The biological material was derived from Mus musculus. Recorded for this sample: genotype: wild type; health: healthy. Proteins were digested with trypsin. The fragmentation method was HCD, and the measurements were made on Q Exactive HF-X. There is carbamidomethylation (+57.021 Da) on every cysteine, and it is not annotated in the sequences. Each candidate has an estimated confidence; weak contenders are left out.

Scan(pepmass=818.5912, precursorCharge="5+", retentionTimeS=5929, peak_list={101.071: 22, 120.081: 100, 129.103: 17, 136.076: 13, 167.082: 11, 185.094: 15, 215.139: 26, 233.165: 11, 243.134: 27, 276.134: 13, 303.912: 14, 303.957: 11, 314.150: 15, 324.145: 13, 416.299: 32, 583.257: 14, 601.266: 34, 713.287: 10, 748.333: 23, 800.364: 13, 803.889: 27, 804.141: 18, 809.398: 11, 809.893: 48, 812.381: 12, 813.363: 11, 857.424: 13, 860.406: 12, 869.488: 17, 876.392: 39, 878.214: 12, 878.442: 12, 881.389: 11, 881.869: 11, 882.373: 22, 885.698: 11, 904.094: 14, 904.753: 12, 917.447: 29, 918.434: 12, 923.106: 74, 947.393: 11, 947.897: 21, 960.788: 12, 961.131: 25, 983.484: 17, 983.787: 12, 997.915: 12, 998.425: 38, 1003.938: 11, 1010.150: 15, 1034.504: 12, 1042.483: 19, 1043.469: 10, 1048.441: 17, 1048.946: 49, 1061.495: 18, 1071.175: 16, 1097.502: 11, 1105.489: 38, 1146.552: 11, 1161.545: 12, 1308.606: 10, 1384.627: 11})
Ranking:
1. CPETLFQPSFIGMESAGIHETTYNSIMKCDIDIRK (confidence 60%)
2. other (confidence 40%)
Fragment assignments: immonium Q (101.07); immonium F (120.08); y1-18 (129.10); immonium Y (136.08); y3 (416.30); b5-18 (583.26); b5 (601.27); b6 (748.33); b7 (876.39); y23^3 (904.75); b9-18 (1042.48)